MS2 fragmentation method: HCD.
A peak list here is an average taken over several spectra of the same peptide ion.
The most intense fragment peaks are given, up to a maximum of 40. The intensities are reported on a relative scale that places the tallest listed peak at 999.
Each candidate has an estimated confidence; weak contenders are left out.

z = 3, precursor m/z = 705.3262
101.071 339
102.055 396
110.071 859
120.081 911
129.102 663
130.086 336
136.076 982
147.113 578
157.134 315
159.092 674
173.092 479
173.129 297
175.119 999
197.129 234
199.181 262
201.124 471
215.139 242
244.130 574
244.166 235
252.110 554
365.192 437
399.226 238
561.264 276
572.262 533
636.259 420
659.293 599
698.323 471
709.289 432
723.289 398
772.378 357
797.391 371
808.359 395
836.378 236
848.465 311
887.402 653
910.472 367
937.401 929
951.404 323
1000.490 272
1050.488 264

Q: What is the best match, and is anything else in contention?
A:
- NHLN[+0.9840]GN[+0.9840]GVEIIDISPM[+15.9949]GC[+57.0215]R (0.98)

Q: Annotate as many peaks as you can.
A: y1 = 175.119 | b9 = 937.401 | immonium H = 110.071 | y8-CH4SO = 887.402 | y6-CH4SO = 659.293 | b2 = 252.110 | y5-CH4SO = 572.262 | b3 = 365.192 | b7 = 709.289 | y5 = 636.259 | y6 = 723.289 | immonium E = 102.055 | b8 = 808.359 | y7-CH4SO = 772.378 | y8 = 951.404 | y9-CH4SO = 1000.490 | b10 = 1050.488 | internal GVEI = 399.226 | y7 = 836.378